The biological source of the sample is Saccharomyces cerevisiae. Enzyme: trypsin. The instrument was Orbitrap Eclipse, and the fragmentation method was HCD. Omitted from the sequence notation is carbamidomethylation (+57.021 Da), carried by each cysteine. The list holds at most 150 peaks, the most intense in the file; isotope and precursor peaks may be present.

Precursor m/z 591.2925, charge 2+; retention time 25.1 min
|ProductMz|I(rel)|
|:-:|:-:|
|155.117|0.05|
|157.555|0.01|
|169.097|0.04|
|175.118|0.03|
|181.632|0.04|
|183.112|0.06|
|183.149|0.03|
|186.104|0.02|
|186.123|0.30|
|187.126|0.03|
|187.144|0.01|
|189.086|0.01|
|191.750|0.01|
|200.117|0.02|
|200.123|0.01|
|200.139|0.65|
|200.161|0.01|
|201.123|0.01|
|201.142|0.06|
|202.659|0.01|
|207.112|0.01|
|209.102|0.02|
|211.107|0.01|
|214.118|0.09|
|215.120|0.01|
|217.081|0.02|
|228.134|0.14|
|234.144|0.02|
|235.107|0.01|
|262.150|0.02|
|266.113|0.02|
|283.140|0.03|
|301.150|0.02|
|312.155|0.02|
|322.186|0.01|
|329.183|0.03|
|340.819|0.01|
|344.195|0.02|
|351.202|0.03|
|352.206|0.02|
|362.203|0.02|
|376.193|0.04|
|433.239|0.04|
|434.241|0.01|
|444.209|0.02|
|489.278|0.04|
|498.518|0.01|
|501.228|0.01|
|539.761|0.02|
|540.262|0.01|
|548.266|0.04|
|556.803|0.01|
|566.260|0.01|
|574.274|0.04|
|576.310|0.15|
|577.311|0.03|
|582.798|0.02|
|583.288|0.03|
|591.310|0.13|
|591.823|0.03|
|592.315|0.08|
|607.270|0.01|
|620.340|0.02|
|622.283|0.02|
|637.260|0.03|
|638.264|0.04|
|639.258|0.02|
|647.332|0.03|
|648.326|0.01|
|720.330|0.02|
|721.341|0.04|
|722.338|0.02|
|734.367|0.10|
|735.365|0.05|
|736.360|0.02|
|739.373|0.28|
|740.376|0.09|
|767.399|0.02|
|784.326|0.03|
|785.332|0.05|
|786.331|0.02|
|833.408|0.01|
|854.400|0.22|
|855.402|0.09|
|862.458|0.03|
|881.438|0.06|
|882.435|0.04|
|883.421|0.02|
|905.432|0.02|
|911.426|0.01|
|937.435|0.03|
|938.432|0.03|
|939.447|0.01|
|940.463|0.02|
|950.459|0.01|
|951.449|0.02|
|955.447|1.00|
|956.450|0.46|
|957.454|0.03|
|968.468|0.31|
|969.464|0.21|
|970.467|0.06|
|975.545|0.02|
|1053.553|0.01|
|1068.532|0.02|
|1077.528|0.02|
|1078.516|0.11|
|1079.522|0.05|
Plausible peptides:
* NVSFSVDAQSK, high, 99%
Mods: none
Molecular formula: C50H80N14O19
Bonds covered: 8 of 10
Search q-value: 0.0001
Protein: ATP-dependent bile acid permease (YBT1, P32386)
Taxon: Saccharomyces cerevisiae
Neutral mass: 1180.570 Da
Residues the ladder does not order: N1-V2, S10-K11
What each peak is:
y2 234.14
y3 362.20
y4 433.24
y5 548.27
y6 647.33
y7 734.37
y8 881.44
y9 968.47
b2 214.12
b3 301.15
y3-H2O 344.20
y9-H2O 950.46
y9-NH3 951.45
b3-H2O 283.14
a2 186.12
a2 iso1 187.13
b2 iso1 215.12
y4 iso1 434.24
y7 iso1 735.37
y8 iso1 882.44
y9 iso1 969.46
y9 iso2 970.47